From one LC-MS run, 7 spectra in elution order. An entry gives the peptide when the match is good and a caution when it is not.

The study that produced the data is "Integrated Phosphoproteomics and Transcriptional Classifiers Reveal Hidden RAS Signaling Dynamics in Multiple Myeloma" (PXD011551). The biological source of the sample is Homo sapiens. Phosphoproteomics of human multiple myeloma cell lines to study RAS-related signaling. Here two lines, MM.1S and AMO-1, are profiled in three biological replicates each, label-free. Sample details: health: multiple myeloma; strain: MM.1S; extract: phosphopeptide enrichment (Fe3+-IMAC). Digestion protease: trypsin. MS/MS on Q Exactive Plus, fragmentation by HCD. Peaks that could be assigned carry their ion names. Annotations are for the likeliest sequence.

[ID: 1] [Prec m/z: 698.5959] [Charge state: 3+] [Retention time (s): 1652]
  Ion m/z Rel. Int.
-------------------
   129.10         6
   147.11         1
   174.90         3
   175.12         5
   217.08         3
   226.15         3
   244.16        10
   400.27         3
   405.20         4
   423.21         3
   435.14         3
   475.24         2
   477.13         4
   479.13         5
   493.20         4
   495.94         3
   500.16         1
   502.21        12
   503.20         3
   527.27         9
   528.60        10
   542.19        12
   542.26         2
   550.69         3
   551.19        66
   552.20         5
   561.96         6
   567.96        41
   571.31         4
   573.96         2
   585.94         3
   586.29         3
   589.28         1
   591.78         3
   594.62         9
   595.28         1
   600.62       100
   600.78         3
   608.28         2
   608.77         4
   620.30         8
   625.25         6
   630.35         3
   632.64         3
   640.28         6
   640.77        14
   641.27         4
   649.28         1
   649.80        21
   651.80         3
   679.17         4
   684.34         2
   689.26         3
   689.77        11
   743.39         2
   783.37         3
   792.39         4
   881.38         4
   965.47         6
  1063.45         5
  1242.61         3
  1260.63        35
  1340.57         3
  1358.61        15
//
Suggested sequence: unknown

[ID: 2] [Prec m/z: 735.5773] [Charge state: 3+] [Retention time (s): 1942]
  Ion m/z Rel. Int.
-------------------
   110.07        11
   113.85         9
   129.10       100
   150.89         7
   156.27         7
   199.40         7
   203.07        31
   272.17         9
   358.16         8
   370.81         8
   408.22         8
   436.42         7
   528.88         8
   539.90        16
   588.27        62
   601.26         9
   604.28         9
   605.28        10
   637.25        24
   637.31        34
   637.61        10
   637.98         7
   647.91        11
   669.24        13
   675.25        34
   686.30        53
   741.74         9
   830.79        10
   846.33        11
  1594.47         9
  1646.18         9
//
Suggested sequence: unidentified

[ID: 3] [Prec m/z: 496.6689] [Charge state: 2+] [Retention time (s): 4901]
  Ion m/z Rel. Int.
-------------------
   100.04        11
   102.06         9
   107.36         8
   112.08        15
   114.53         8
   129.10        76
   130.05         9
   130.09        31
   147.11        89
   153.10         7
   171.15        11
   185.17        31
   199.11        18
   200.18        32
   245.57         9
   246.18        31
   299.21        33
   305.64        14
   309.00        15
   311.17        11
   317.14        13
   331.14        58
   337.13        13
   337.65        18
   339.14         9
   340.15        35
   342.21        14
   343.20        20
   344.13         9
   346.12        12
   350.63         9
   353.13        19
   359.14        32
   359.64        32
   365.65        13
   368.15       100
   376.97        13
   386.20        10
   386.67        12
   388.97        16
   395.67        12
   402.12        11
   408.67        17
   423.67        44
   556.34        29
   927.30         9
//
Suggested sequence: not identified

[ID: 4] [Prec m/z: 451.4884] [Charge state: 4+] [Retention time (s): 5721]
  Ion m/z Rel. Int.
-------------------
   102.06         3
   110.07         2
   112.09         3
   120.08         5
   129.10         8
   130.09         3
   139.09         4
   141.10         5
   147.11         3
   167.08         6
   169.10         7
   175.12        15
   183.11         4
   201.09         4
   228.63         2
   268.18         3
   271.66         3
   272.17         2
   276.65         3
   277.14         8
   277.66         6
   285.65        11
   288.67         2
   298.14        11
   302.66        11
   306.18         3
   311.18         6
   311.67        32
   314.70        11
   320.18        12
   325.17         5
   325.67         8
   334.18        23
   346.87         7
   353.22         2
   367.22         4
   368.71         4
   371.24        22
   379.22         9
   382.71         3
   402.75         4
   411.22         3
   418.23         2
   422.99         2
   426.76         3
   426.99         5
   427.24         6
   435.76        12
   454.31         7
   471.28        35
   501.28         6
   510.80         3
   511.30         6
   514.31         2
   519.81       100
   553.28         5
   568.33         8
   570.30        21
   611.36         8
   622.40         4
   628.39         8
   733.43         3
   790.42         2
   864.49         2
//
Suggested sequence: no reliable match

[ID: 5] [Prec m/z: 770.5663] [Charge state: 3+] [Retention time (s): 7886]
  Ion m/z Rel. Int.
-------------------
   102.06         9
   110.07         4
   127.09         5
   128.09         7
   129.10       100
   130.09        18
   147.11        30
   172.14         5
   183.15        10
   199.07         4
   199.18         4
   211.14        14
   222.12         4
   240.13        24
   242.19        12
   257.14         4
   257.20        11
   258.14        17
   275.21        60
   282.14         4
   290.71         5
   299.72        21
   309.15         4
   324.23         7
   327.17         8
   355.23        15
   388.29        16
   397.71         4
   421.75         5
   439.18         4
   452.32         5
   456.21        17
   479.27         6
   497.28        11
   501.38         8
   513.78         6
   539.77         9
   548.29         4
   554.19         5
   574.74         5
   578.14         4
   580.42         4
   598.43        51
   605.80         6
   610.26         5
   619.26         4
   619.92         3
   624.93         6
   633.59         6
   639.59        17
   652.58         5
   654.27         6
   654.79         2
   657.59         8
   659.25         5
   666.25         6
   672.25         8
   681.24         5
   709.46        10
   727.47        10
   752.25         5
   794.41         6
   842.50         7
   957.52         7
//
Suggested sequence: unidentified

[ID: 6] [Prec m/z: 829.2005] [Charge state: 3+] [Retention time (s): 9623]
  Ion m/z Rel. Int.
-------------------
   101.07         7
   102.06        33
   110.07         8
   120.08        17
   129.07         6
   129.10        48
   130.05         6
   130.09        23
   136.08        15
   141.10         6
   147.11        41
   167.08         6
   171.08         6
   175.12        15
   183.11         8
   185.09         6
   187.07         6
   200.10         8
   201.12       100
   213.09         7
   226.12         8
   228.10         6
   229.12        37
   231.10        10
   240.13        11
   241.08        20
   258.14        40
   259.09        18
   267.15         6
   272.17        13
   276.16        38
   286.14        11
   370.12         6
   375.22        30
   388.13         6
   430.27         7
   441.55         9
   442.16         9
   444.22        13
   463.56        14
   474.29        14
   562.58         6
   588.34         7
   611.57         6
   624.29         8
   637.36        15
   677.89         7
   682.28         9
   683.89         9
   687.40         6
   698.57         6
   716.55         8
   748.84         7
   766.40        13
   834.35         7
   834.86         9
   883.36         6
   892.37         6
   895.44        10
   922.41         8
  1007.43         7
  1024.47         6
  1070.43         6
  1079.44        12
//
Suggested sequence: no reliable match

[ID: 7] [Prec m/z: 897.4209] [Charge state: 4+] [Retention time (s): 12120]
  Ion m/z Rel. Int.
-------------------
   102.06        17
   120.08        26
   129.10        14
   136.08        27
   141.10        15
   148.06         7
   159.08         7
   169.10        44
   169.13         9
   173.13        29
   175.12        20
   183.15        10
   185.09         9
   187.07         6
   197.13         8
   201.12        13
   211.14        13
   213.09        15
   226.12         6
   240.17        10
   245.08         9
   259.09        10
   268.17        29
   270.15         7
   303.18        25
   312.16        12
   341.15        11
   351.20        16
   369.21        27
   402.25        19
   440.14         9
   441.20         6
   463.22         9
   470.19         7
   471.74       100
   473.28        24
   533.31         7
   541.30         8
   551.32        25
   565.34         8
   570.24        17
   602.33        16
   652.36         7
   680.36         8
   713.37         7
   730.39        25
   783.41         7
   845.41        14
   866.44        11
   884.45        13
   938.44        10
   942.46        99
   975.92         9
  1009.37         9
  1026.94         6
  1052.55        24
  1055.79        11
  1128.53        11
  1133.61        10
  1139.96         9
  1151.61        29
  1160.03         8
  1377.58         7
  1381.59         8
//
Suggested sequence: not identified